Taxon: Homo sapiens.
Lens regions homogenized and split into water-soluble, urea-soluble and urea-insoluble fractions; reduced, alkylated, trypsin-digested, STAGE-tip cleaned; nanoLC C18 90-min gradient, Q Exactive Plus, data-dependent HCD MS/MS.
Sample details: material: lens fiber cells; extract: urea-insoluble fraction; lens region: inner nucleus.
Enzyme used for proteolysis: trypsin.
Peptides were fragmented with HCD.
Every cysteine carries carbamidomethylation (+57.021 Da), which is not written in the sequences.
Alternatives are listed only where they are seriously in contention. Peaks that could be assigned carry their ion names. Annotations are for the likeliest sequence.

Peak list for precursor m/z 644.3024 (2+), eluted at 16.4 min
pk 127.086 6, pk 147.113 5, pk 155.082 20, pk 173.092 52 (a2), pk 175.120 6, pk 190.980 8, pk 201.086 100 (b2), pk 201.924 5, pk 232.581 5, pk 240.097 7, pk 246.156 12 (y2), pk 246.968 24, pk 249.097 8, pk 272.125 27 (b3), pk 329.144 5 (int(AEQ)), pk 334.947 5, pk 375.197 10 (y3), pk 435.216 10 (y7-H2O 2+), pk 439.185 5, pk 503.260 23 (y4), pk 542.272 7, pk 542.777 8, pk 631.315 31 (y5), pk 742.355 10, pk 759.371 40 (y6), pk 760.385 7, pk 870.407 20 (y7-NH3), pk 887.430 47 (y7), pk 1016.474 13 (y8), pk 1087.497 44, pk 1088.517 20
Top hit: AEAEQQQQERA
Posterior probability: 0.99
Could also be: none in contention
Mods: none | Chemical formula: C50H82N18O22 | Calculated monoisotopic mass: 1286.5851 Da | Precursor mass error: +4.0 ppm | Cleavages seen: 8 of 10 | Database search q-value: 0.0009 | Organism: Homo sapiens | Precursor neutral mass: 1286.590 Da | Stretches of unproven order: A1-E2, R10-A11